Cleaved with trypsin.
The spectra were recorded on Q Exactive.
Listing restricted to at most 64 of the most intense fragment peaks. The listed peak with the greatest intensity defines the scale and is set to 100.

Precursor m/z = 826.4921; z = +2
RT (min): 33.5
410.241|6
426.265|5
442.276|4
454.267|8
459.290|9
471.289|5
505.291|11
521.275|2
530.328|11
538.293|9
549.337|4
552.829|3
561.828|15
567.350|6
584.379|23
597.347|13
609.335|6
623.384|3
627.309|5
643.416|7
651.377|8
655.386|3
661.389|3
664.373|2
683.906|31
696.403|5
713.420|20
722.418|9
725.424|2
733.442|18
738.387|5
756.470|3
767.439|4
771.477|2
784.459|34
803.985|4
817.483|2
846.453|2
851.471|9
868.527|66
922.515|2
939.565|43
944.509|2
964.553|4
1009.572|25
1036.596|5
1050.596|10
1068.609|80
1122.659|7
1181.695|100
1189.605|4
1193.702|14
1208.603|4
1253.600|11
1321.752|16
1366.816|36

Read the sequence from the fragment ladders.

Precursor record: m/z 826.4921 | charge 2+ | neutral mass 1650.970 Da.

y ions, from the C-terminus, starting at water plus a proton (19.018):
y ion 459.290: +440.272 = unidentified residues
y ion 530.328: +71.038 = A
y ion 643.416: +113.088 = L/I
y ion 771.477: +128.061 = Q
y ion 868.527: +97.050 = P
y ion 939.565: +71.038 = A
y ion 1068.609: +129.044 = E
y ion 1181.695: +113.086 = L/I
y ion 1366.816: +185.121 = K(+57.02)
Taking the last y ion from MH+ leaves 285.16 = tentatively E + R, or V + W, order unknown

For the b series, read from the N-terminus and start from a proton (1.007):
b ion 471.289: +470.282 = unidentified residues
b ion 584.379: +113.090 = L/I
b ion 713.420: +129.041 = E
b ion 784.459: +71.039 = A
b ion 1009.572: +225.113 = tentatively P + Q, order unknown
b ion 1122.659: +113.087 = L/I
b ion 1193.702: +71.043 = A
b ion 1321.752: +128.050 = Q
From the final b ion to the whole peptide (MH+ minus water): 312.21 = a gap consistent with R + R

What the steps support is [285.16]K(+57.02)LEAPQLAQ[312.21]; they leave the rest open. Read L as L or I.

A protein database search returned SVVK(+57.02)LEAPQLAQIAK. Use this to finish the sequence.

285.16 Da is SVV, whose residues add up to 285.169.
312.21 Da is IAK, whose residues add up to 312.216.
Calculated mass 1650.967 Da; observed 1650.970 Da.

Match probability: 90%
Interpreted peaks: y11 at 1181.695; y10 at 1068.609; y8 at 868.527; y9 at 939.565; y12 at 1366.816; b7 at 784.459; y12^2+ at 683.906; b9 at 1009.572; b5 at 584.379; b6 at 713.420; y13^2+ at 733.442; b12 at 1321.752; b10^2+ at 561.828; b11 at 1193.702; b11^2+ at 597.347; y5 at 530.328; b9^2+ at 505.291; y10-18 at 1050.596; y4 at 459.290; b4-17 at 454.267; y6 at 643.416; b10 at 1122.659; int(APQL) at 410.241; b5-17 at 567.350; b6-17 at 696.403; b4 at 471.289; b7-17 at 767.439; b12^2+ at 661.389; b10-18^2+ at 552.829; y7 at 771.477; p-18^2+ at 817.483